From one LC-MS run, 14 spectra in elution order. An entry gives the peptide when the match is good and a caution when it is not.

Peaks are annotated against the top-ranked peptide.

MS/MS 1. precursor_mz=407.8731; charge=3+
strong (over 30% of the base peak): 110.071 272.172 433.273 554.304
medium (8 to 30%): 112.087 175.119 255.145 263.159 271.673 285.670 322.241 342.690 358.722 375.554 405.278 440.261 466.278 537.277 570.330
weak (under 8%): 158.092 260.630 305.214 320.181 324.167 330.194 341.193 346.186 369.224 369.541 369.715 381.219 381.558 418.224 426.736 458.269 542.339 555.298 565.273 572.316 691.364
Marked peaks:
110.071: immonium H
112.087: immonium R-17
158.092: y1-17
175.119: y1
255.145: y2-17
272.172: y2
285.670: b2^2+
305.214: tag ion
341.193: y3-98
342.690: b3^2+
346.186: y6-98^2+
405.278: a1
426.736: b5-98^2+
433.273: b1
440.261: y4-98
542.339: a2
554.304: y5-98
570.330: b2
691.364: y6-98
Best hit: (+304.21)-QHNVS(+79.97)PR
Assignment confidence: secure, 99%
Cleavages seen: 5 of 6; Protein: Sulfate transporter (SLC26A2, P50443); Taxon: Homo sapiens; Neutral mass: 1220.597 Da; Order not shown by the fragments: V4-S5

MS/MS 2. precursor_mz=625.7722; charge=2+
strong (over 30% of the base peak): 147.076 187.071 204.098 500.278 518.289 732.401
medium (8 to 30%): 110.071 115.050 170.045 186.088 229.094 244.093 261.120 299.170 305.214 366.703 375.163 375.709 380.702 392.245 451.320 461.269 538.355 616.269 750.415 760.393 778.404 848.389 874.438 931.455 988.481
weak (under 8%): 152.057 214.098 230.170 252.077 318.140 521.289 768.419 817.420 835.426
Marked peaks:
115.050: int GG
147.076: y1
186.088: y2-18
187.071: y2-17
204.098: y2
229.094: int GGGG
244.093: y3-17
261.120: y3
305.214: tag ion
318.140: y4
375.163: y5
392.245: b1
461.269: b2-98
518.289: b3-98
616.269: b3
778.404: b5-98
835.426: b6-98
Best hit: (+304.21)-SS(+79.97)GPYGGGGQ
Assignment confidence: secure, 98%
Cleavages seen: 7 of 9; Neutral mass: 1249.530 Da; Order not shown by the fragments: S2-G3, P4-Y5

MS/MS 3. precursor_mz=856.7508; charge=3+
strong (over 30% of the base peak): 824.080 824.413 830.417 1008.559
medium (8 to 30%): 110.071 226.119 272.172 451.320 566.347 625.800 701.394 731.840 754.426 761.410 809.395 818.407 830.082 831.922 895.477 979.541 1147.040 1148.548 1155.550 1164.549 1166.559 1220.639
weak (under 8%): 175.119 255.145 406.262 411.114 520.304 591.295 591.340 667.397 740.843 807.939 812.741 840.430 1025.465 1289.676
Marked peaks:
406.262: b1
451.320: y1
520.304: b2
566.347: y2
591.340: b3
667.397: y3
754.426: y4
761.410: b5-98
824.080: parent-98^3+
824.413: parent-98^3+ isotope
979.541: y6
Best hit: (+304.21)-TNATS(+79.97)PGVN(+0.98)SSTSPQSTDK(+304.21)
Assignment confidence: favoured, 70%
Other possibilities: (+304.21)-TNATS(+79.97)PGVNSSTSPQSTDK(+304.21) isolated at M+1 (outside chance, 15%)
Either deamidation, or the instrument picked a heavier isotope.
Protein: SLIT-ROBO Rho GTPase-activating protein 2 (SRGAP2, O75044); Taxon: Homo sapiens; Neutral mass: 2567.231 Da

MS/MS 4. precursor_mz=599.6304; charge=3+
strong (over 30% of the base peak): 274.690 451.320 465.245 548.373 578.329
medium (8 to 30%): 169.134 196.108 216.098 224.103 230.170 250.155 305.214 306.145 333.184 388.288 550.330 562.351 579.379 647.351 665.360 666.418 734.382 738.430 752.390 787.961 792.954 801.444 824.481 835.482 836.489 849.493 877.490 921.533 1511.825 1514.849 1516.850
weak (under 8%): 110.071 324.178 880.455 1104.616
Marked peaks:
216.098: int SQ
274.690: y2^2+
305.214: tag ion
451.320: y1
465.245: b1
548.373: y2
550.330: a2
578.329: b2
647.351: b3-18
665.360: b3
734.382: b4-18
752.390: b4
880.455: b5
Best hit: (+304.21)-C(+57.02)ISSQSS(+79.97)DPK(+304.21)
Assignment confidence: uncertain, 50%
Other possibilities: (+304.21)-C(+57.02)ISSQS(+79.97)SDPK(+304.21) (uncertain, 45%)
Same sequence; the site is what is uncertain.
Protein: Transcription factor IIIB 90 kDa subunit (BRF1, Q92994); Taxon: Homo sapiens; Neutral mass: 1795.869 Da

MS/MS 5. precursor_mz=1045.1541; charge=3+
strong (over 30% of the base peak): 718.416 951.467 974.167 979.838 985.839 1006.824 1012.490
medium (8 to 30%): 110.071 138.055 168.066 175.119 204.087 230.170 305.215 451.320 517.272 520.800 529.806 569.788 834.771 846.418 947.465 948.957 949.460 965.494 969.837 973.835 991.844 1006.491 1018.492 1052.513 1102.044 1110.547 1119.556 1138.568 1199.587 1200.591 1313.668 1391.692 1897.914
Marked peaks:
110.071: immonium H
175.119: y1
305.215: tag ion
517.272: y4
569.788: b7-98^2+
718.416: b4-98
948.957: y17^2+
949.460: y17^2+ isotope
951.467: y8
1052.513: y9
1138.568: b7-98
1199.587: y10
1200.591: y10 isotope
Best hit: (+304.21)-RTSS(+79.97)PRS(+79.97)PPSSSEIFTPAHEENVR isolated at M+1
Assignment confidence: favoured, 70%
Other possibilities: (+304.21)-RTS(+79.97)SPRS(+79.97)PPSSSEIFTPAHEENVR isolated at M+1 (outside chance, 5%)
Same sequence; the site is what is uncertain.
Neutral mass: 3132.440 Da (M+1 peak)

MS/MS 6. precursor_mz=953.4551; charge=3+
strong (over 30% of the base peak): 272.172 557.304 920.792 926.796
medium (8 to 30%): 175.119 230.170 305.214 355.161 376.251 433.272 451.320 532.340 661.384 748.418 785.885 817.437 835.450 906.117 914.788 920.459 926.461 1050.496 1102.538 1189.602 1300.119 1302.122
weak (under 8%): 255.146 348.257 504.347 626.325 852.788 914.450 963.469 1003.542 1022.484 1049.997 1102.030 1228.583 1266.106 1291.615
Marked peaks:
175.119: y1
255.146: y2-17
272.172: y2
305.214: tag ion
348.257: a1
355.161: int PAAD
376.251: b1
433.272: b2
504.347: a3
532.340: b3
557.304: y5
626.325: y6-98
661.384: b4
748.418: b5
785.885: y14-98^2+
817.437: b6-18
835.450: b6
920.459: parent-98^3+
920.792: parent-98^3+ isotope
1003.542: b8
1049.997: y20-98^2+
1050.496: y20-98^2+ isotope
1102.030: b19-98^2+
1102.538: b19-98^2+ isotope
1189.602: b10
Best hit: (+304.21)-AGVESSPAADTTELSPC(+57.02)RS(+79.97)PSTPR isolated at M+1
Assignment confidence: probable, 90%
Cleavages seen: 11 of 23; Protein: Ras-specific guanine nucleotide-releasing factor 2 (RASGRF2, O14827); Taxon: Homo sapiens; Neutral mass: 2857.343 Da (M+1 peak); Order not shown by the fragments: P7-A8, A9-D10, T11-S19, P20-T22

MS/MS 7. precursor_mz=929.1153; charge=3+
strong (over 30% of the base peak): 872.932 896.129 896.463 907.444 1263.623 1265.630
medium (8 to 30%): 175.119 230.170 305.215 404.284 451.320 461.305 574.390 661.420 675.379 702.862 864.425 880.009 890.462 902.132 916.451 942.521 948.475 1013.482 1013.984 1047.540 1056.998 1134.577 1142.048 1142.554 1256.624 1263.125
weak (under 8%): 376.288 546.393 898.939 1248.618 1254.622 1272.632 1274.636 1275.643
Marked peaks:
175.119: y1
305.215: tag ion
376.288: a1
404.284: b1
461.305: b2
546.393: a3
574.390: b3
661.420: b4
675.379: y7
702.862: y14^2+
864.425: y18-17^2+
872.932: y18^2+
896.129: parent-98^3+
896.463: parent-98^3+ isotope
907.444: y19-98^2+
942.521: b7-98
948.475: y10
1013.482: y21-98^2+
1013.984: y21-98^2+ isotope
1047.540: y11
1056.998: y22-98^2+
1134.577: y12
1142.048: y24-98^2+
1142.554: y24-98^2+ isotope
1248.618: y13
1256.624: b24-98^2+
Best hit: (+304.21)-VGLSPDS(+79.97)PAGDRNSVGSEGSVGSIR isolated at M+1
Assignment confidence: probable, 90%
Cleavages seen: 12 of 24; Protein: Caskin-2 (CASKIN2, Q8WXE0); Taxon: Homo sapiens; Neutral mass: 2784.324 Da (M+1 peak); Order not shown by the fragments: P5-S7, P8-D11, G16-E18, G19-I24

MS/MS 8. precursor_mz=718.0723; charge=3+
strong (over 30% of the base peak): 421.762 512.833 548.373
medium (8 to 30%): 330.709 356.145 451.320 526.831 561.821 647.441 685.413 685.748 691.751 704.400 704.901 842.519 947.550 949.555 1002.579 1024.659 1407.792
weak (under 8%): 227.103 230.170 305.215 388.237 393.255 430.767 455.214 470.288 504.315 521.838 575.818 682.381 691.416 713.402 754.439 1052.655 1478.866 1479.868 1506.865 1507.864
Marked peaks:
227.103: int PE
305.215: tag ion
330.709: b3^2+
356.145: int PEE
421.762: b5-98^2+
451.320: y1
455.214: int PEEV
470.288: b6-98^2+
504.315: b2
526.831: b7-98^2+
548.373: y2
575.818: b7^2+
647.441: y3
685.413: parent-98^3+
685.748: parent-98^3+ isotope
704.400: b10-98^2+
704.901: b10-98^2+ isotope
842.519: b5-98
1002.579: y6
1052.655: b7-98
1407.792: b10-98
1506.865: b11-98
1507.864: b11-98 isotope
Best hit: (+304.21)-AQRLS(+79.97)PIPEEVPK(+304.21)
Assignment confidence: secure, 99%
Cleavages seen: 6 of 12; Protein: Remodeling and spacing factor 1 (RSF1, Q96T23); Taxon: Homo sapiens; Neutral mass: 2151.195 Da; Order not shown by the fragments: A1-Q2, L4-I7, P8-E10

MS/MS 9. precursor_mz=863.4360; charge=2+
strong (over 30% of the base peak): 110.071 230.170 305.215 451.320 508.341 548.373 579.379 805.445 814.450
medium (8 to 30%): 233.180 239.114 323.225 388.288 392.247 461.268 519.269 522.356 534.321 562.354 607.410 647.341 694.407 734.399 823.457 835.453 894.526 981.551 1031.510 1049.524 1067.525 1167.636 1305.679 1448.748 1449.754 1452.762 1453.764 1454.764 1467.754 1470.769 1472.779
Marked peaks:
305.215: tag ion
392.247: b1
451.320: y1
461.268: b2-98
562.354: y2-17
579.379: y2
694.407: y3
814.450: parent-98^2+
894.526: y5
981.551: y6
1049.524: b7-98
1167.636: y7
Best hit: (+304.21)-SS(+79.97)WSSLDQK(+304.21)
Assignment confidence: secure, 98%
Cleavages seen: 7 of 8; Protein: Protein Shroom3 (SHROOM3, Q8TF72); Taxon: Homo sapiens; Neutral mass: 1724.857 Da; Order not shown by the fragments: S5-L6

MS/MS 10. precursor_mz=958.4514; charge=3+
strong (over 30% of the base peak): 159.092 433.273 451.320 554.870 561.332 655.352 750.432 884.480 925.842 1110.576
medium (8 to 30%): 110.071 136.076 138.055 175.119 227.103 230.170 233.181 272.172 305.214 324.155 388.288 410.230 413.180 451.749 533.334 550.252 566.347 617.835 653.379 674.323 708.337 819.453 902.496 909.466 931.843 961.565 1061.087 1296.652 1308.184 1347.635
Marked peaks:
159.092: immonium W
227.103: int PE
305.214: tag ion
324.155: int PPE
410.230: y5-98^2+
413.180: int PEW
433.273: b1
451.320: y1
533.334: a2
550.252: int PPEPE
561.332: b2
566.347: y2
653.379: y3
750.432: y4
819.453: y5-98
884.480: b5
1110.576: b7
1296.652: b8
Best hit: (+304.21)-QQPPEPEWIGDGESTS(+79.97)PSDK(+304.21) isolated at M+1
Assignment confidence: probable, 90%
Cleavages seen: 9 of 19; Protein: ATP-binding cassette sub-family F member 1 (ABCF1, Q8NE71); Taxon: Homo sapiens; Neutral mass: 2872.332 Da (M+1 peak); Order not shown by the fragments: P3-E5, P6-E7, I9-S16

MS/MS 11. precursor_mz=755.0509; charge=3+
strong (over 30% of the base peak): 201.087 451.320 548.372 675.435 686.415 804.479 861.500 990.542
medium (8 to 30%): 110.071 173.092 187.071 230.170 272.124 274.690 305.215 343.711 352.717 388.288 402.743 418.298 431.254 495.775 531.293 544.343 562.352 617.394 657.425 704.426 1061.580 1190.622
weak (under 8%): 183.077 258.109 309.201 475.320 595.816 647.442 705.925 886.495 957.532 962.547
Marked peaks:
173.092: int EA-28
183.077: int EA-18
187.071: int EG
201.087: int EA
258.109: int GEA
272.124: int AEA
274.690: y2^2+
305.215: tag ion
309.201: y3-98^2+
352.717: y4-98^2+
418.298: b1
451.320: y1
475.320: b2
544.343: b3-18
548.372: y2
562.352: b3
617.394: y3-98
647.442: a4
657.425: b4-18
675.435: b4
704.426: y4-98
804.479: b5
861.500: b6
962.547: a7
990.542: b7
1061.580: b8
1190.622: b9
Best hit: (+304.21)-LGSLEGEAEAEASS(+79.97)PK(+304.21)
Assignment confidence: secure, 98%
Cleavages seen: 11 of 15; Protein: Neuroblast differentiation-associated protein AHNAK (AHNAK, Q09666); Taxon: Homo sapiens; Neutral mass: 2262.131 Da; Order not shown by the fragments: A10-S14

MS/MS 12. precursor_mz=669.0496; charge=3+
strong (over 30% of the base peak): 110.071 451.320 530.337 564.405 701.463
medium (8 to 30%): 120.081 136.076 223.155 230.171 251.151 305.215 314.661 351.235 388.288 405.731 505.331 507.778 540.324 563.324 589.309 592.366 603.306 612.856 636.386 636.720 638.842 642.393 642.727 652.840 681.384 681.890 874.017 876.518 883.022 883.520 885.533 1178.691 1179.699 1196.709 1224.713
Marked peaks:
110.071: immonium H
120.081: immonium F
136.076: immonium Y
223.155: int HL-28
251.151: int HL
305.215: tag ion
314.661: b2^2+
351.235: y3^2+
451.320: y1
530.337: b2-98
564.405: y2
603.306: b7^2+
636.386: parent-98^3+
636.720: parent-98^3+ isotope
652.840: b8^2+
701.463: y3
Best hit: (+304.21)-RS(+79.97)PLGFYVHLK(+304.21)
Assignment confidence: probable, 95%
Cleavages seen: 5 of 10; Protein: RNA-binding protein 12B (RBM12B, Q8IXT5); Taxon: Homo sapiens; Neutral mass: 2004.127 Da; Order not shown by the fragments: R1-S2, P3-Y7

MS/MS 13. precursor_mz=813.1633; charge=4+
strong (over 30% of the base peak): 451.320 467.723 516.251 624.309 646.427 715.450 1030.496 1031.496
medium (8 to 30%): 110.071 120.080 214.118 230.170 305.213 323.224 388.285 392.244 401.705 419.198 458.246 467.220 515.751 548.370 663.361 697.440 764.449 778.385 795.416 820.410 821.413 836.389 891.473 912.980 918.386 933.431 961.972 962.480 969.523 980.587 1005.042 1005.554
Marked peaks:
305.213: tag ion
392.244: b1
467.220: y9^2+
467.723: y9^2+ isotope
515.751: y10^2+
516.251: y10^2+ isotope
624.309: y6
663.361: int DK(+304.21)D
778.385: int DK(+304.21)DD
820.410: b6-98
821.413: b6-98 isotope
836.389: y8
918.386: b6
933.431: y9
1030.496: y10
1031.496: y10 isotope
Best hit: (+304.21)-SSS(+79.97)TGNLLDK(+304.21)DDLAIPPPDYGAASR isolated at M+1
Assignment confidence: uncertain, 40%
Other possibilities: (+304.21)-SS(+79.97)STGNLLDK(+304.21)DDLAIPPPDYGAASR isolated at M+1 (outside chance, 35%); (+304.21)-SSST(+79.97)GNLLDK(+304.21)DDLAIPPPDYGAASR isolated at M+1 (outside chance, 10%)
Same sequence; the site is what is uncertain.
Protein: BAR/IMD domain-containing adapter protein 2 (BAIAP2, Q9UQB8); Taxon: Homo sapiens; Neutral mass: 3248.624 Da (M+1 peak)

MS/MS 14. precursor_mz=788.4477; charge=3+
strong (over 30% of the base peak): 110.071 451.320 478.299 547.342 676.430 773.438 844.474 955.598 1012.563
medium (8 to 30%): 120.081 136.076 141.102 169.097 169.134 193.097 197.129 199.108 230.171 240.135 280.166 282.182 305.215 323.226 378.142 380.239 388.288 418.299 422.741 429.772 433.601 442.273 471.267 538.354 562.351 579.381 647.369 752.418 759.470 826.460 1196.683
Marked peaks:
141.102: int AP-28
169.097: int AP
169.134: int PV-28
197.129: int PV
240.135: int APA
282.182: int PAL
305.215: tag ion
378.142: int PVT(+79.97)
380.239: y4-98^2+
418.299: b1
429.772: y5-98^2+
451.320: y1
478.299: y6-98^2+
547.342: b2
562.351: y2-17
579.381: y2
676.430: y3
759.470: y4-98
773.438: b4
826.460: b5-18
844.474: b5
955.598: y6-98
1012.563: b7
1196.683: b9
Best hit: (+304.21)-LEPEAPALALPVT(+79.97)PQK(+304.21) isolated at M+1
Assignment confidence: secure, 99%
Cleavages seen: 9 of 15; Protein: RNA polymerase II-associated protein 1 (RPAP1, Q9BWH6); Taxon: Homo sapiens; Neutral mass: 2362.321 Da (M+1 peak); Order not shown by the fragments: P3-E4, P6-A7, L8-A9, L10-T13

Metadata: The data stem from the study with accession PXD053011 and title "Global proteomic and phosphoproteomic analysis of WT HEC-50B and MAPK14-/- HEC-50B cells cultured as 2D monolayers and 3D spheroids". Material from Homo sapiens was analysed. Recorded for this sample: strain: HEC-50B; material: cells; time: 12 days culture; extract: phosphopeptides (Fe-NTA enrichment); mixed conditions: wild type and MAPK14 knockout, 2D monolayer and 3D spheroid; fraction: 4. Digestion was done with trypsin. Instrument and fragmentation method: Orbitrap Exploris 480, HCD.